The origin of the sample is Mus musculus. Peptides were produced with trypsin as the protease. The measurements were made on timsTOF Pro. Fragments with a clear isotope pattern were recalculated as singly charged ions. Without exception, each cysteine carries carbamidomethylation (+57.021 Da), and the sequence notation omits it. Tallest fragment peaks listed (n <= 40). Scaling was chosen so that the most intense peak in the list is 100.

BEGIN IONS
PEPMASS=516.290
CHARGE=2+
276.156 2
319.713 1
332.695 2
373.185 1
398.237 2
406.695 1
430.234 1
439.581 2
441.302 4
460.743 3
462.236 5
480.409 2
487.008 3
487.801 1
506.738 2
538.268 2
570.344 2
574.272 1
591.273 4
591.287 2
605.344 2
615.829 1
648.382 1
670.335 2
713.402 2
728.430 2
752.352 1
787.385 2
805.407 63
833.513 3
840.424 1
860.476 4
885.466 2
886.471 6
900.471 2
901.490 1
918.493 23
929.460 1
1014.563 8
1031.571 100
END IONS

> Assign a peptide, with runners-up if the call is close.
LLK(+86.04)EWEK (prob. 90%)

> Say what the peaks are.
y2 = 276.156 | b3 = 441.302 | y3 = 462.236 | b4 = 570.344 | y4 = 591.273 | y5-H2O = 787.385 | y5 = 805.407 | b6 = 885.466 | y6-H2O = 900.471 | y6 = 918.493 | precursor = 1031.571

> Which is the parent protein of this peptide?
Threonine--tRNA ligase 1, cytoplasmic (Tars1, Q9D0R2), residues 306 to 312.

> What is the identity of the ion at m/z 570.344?
Assignment for m/z 570.344: b4, i.e. the first 4 residues (LLKE), charge 1+.